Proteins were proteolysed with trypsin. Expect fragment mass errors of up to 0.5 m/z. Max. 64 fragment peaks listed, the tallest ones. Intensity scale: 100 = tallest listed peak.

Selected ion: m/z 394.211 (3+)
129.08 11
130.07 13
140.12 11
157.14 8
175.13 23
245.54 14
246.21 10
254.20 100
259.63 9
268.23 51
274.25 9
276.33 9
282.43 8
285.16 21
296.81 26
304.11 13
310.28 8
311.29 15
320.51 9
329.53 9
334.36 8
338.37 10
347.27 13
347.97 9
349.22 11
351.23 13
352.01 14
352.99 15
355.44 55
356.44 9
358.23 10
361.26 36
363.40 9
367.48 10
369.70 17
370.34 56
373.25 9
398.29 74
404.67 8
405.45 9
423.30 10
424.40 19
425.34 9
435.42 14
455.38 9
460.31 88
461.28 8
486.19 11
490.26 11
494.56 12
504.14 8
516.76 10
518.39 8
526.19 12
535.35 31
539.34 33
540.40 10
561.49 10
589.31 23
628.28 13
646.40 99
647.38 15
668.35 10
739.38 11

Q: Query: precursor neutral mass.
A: M = (m/z − 1.00728) × 3 = 1179.611 Da.

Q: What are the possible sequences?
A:
1) RQLHGESPTR (99%)

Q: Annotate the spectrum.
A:
ion	m/z
y1-H2O	157.14
y1	175.13
b4^2	268.23
y2	276.33
b2	285.16
b5^2	296.81
b6^2	361.26
a3	370.34
y3	373.25
b3	398.29
b7^2	404.67
y4	460.31
y4 isotope	461.28
b4	535.35
y5	589.31
y6	646.40
y6 isotope	647.38

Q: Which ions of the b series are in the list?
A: b2, b3, b4, b5, b6 and b7.

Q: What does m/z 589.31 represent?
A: Identity of m/z 589.31: y5 - the last 5 residues (ESPTR), charge 1+.

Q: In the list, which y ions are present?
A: y1, y2, y3, y4, y5 and y6.

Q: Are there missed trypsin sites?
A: Number missed: 1, directly after R1.